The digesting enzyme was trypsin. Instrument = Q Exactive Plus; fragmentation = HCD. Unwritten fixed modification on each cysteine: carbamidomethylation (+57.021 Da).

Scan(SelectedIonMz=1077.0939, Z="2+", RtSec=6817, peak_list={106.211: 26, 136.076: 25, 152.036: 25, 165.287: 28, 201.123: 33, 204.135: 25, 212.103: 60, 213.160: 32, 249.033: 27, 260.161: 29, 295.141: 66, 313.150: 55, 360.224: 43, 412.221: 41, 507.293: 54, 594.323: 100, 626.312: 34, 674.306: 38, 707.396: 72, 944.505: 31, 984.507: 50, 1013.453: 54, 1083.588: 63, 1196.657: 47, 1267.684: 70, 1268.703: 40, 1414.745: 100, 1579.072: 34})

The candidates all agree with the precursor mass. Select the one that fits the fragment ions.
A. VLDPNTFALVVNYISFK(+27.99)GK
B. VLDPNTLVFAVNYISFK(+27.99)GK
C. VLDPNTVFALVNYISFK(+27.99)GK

Option C. Matched b and y ion counts: 8 for A, 8 for B and 11 for C.

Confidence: high
Annotation: 136.08 [Y immonium], 201.12 [int. TV], 204.14 [y2], 212.10 [int. PN], 213.16 [b2], 295.14 [int. PNT-H2O], 313.15 [int. PNT], 360.22 [y3], 412.22 [int. PNTV], 507.29 [y4], 594.32 [y5], 707.40 [y6], 984.51 [y8], 1083.59 [y9], 1196.66 [y10], 1267.68 [y11], 1414.75 [y12]